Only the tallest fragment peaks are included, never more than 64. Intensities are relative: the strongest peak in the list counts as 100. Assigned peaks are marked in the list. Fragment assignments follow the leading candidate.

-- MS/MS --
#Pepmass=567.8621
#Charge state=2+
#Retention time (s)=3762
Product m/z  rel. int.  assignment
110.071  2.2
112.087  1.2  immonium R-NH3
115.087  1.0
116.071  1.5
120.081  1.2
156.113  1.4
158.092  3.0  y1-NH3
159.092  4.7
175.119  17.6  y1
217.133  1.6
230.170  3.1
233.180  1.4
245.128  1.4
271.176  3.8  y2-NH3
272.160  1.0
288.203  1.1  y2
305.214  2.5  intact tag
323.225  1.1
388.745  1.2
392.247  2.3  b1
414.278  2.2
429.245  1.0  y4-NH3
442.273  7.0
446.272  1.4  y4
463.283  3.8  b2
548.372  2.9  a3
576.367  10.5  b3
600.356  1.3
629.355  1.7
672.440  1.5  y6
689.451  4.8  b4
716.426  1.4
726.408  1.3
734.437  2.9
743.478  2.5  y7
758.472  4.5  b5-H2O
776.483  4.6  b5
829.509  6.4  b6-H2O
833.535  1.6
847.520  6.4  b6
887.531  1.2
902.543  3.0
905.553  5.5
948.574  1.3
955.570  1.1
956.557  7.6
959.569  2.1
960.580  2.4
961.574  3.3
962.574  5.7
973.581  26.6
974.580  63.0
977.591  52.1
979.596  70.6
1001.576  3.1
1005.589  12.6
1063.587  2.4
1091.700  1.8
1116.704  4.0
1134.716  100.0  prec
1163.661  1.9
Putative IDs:
#1 (tmtpro)-SALISALR (prob. 0.99)
Modified residues: a TMTpro tag on the N-terminus
Calculated mass: 1133.7093 Da
Mass error: +0.3 ppm
Explained intensity: 37%
Bonds covered: 7 of 7
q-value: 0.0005
Protein: Sphingomyelin phosphodiesterase 2 (Smpd2, Q9ET64)
Measured neutral mass: 1133.710 Da
Residues the ladder does not order: none

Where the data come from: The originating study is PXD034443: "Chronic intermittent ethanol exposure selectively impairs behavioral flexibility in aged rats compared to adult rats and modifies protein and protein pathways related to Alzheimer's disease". This one is from Rattus norvegicus. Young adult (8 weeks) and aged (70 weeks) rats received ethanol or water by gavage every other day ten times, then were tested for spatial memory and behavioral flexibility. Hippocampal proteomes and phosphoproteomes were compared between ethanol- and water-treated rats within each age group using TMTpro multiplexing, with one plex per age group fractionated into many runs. Peptides were produced with trypsin as the protease. Acquired on Q Exactive HF.